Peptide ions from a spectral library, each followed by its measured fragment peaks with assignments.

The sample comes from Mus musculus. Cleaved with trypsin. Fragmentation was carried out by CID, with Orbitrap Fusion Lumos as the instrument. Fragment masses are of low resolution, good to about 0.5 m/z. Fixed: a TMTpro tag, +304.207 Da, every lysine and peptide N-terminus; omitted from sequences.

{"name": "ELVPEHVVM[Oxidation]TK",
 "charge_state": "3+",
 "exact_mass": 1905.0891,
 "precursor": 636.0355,
 "peaks": [[341.1,3],[364.1,3],[434.2,4,"b1+"],[449.1,3],[450.1,3],[451.3,24,"y1+"],[463.3,4],[472.5,5],[477.1,4],[491.3,12],[505.2,93,"b6++"],[506.0,11],[508.4,4],[517.7,14,"y6++"],[522.2,9],[522.9,3],[534.3,3,"y2-H2O+"],[540.6,6],[547.3,5,"b2+"],[552.3,24,"y2+"],[554.0,4],[554.8,100,"b7++"],[562.3,3],[564.4,3],[578.8,6],[590.2,5],[598.9,6],[604.4,50,"b8++"],[608.7,10],[614.8,95],[618.3,4],[621.3,10],[624.0,6],[626.8,7],[630.0,33,"parent-H2O+++"],[630.8,3],[643.3,3],[646.3,29,"b3+"],[647.2,4,"b3+ M+1"],[672.0,7],[677.9,34,"b9++"],[699.4,33,"y3+"],[700.3,3,"y3+ M+1"],[710.1,6],[714.5,3],[715.5,5],[719.3,8],[728.4,15],[734.3,16],[737.0,5,"y10++"],[750.5,4],[780.5,3,"y4-H2O+"],[797.4,4],[798.4,47,"y4+"],[799.6,7,"y4+ M+1"],[841.8,5],[863.6,3],[864.5,4],[872.7,25],[873.6,18],[874.3,8],[875.0,14],[897.5,10,"y5+"],[1009.6,5,"b6+"]]}
ID confidence: 0.99

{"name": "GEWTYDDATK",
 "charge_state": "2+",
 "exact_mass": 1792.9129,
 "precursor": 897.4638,
 "peaks": [[433.3,6,"y1-H2O+"],[434.1,4],[451.3,18,"y1+"],[491.2,19,"b2+"],[552.3,11,"y2+"],[597.3,6],[619.3,4],[622.6,6],[623.3,72,"y3+"],[649.3,6,"a3+"],[668.4,5],[677.3,15,"b3+"],[734.3,6],[737.3,5],[738.4,100,"y4+"],[739.3,6,"y4+ M+1"],[745.3,4],[760.4,6,"b4-H2O+"],[778.4,27,"b4+"],[782.4,8],[783.5,22],[805.4,17],[829.1,5],[833.4,6],[835.4,4,"y5-H2O+"],[836.6,4],[852.4,5],[853.4,59,"y5+"],[866.5,6],[870.9,5],[874.4,4],[875.5,20],[879.5,11],[880.6,19],[885.4,5],[888.5,49,"parent-H2O++"],[913.5,4,"a5+"],[923.5,8,"b5-H2O+"],[941.6,34,"b5+"],[959.6,4],[989.6,12],[1011.6,21],[1016.5,20,"y6+"],[1056.5,93,"b6+"],[1057.5,10,"b6+ M+1"],[1117.6,21,"y7+"],[1171.6,74,"b7+"],[1242.5,11,"b8+"],[1303.7,19,"y8+"],[1325.6,5,"b9-H2O+"],[1343.6,12,"b9+"],[1432.9,5],[1489.9,4],[1564.9,10],[1619.8,5],[1621.9,4],[1632.9,16],[1633.9,33],[1634.8,14],[1635.9,18],[1636.9,20],[1637.9,23],[1638.9,38],[1639.9,27]]}
ID confidence: 0.99